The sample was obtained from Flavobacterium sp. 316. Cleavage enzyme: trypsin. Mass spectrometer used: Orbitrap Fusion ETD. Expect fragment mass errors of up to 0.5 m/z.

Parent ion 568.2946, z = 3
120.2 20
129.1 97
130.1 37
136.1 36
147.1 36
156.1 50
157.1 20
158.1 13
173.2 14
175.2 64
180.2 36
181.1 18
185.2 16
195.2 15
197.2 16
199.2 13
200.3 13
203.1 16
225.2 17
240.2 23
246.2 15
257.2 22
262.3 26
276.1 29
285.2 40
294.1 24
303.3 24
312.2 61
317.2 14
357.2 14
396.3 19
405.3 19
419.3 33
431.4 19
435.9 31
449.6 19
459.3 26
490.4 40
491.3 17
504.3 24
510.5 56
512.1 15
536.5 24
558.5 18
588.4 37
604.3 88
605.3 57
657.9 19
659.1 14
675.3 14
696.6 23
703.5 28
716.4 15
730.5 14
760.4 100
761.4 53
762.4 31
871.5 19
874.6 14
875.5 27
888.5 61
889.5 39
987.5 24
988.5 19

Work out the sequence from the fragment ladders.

A neutral mass of 1701.862 Da follows from the precursor at m/z 568.2946 with charge 3+.

From a start of water plus a proton (19.018), the y ions read from the C-terminal end:
y? 419.3: +400.3 = a stretch of undetermined residues
y? 490.4: +71.1 = A
y? 604.3: +113.9 = N
y? 703.5: +99.2 = V
y? 760.4: +56.9 = G
y? 888.5: +128.1 = K/Q
y? 987.5: +99.0 = V
Remainder from the last y ion to MH+: 715.4 = a stretch of undetermined residues

b ladder from the N-terminus, baseline proton = 1.007:
b? 312.2: +311.2 = a stretch of undetermined residues
b? 459.3: +147.1 = F
b? 588.4: +129.1 = E
b? 716.4: +128.0 = K/Q

Result: [gap 311.2]FE(K/Q)V(K/Q)GVNA[gap 400.3], incomplete where a mass is shown.

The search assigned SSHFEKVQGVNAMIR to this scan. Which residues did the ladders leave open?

The gap of 311.2 is SSH, calculated 311.123.
The gap of 400.3 is MIR, calculated 400.226.
Peptide mass: 1701.862 Da (calculated).

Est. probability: 0.99
Assigned peaks:
  120.2 imm(F)
  147.1 a2
  175.2 y1 or b2
  294.1 b3-H2O
  312.2 b3
  419.3 y3
  459.3 b4
  490.4 y4
  491.3 y4 isotope
  510.5 y13+++ or b14+++
  558.5 y10++
  588.4 b5
  604.3 y5
  696.6 y12++
  703.5 y6
  716.4 b6
  760.4 y7
  761.4 y7 isotope
  871.5 y8-NH3
  888.5 y8
  889.5 y8 isotope
  987.5 y9
  988.5 y9 isotope